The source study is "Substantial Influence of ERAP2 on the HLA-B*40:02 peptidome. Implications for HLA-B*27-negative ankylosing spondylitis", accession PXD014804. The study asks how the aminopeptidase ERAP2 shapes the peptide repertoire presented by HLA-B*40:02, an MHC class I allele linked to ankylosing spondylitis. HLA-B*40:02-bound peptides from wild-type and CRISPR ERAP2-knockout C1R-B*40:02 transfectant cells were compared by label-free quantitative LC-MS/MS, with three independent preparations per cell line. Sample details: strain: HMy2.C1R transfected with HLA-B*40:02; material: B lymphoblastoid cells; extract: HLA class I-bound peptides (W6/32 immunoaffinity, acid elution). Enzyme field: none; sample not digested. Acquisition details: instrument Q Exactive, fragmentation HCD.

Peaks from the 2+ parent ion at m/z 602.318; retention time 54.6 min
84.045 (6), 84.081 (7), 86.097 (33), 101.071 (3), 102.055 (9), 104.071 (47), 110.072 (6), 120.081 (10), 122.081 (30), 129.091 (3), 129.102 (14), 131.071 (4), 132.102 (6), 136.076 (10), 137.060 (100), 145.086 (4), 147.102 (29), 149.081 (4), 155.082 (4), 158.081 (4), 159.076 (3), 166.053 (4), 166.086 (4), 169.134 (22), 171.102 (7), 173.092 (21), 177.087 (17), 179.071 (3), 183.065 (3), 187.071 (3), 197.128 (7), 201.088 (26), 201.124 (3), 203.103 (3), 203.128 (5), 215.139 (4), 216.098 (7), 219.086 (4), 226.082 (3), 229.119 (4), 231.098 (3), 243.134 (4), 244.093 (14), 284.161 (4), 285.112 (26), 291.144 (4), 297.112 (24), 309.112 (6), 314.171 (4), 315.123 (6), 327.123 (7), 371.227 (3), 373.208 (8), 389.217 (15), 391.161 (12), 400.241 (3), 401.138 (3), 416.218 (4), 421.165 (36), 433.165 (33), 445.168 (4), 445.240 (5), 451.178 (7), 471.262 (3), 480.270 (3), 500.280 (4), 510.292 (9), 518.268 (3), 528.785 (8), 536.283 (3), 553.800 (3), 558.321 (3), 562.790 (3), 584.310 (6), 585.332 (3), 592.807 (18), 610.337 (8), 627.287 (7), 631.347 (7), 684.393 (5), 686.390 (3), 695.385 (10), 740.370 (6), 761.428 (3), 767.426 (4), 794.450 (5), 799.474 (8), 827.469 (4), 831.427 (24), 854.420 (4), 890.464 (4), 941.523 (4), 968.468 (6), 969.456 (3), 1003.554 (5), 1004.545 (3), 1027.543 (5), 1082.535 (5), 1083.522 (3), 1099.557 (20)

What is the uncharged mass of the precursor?
Take the m/z, subtract 1.00728, multiply what remains by 2, and you get 1202.621 Da.

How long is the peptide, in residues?
Number of residues: 11.

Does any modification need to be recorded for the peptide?
Yes. The peptide carries the following: oxidation on M7.

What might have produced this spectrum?
AELEKLM[Oxidation]PVSA
Posterior probability: 99%

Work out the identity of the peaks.
84.05 → immonium E-H2O
84.08 → immonium K-NH3
86.10 → immonium L/I
102.06 → immonium E
159.08 → y2-H2O
173.09 → a2
177.09 → y2
201.09 → b2
314.17 → b3
373.21 → y4
416.22 → b7++
684.39 → b6
761.43 → y7
767.43 → b7-CH4SO
831.43 → b7
890.46 → y8
1003.55 → y9
1027.54 → b9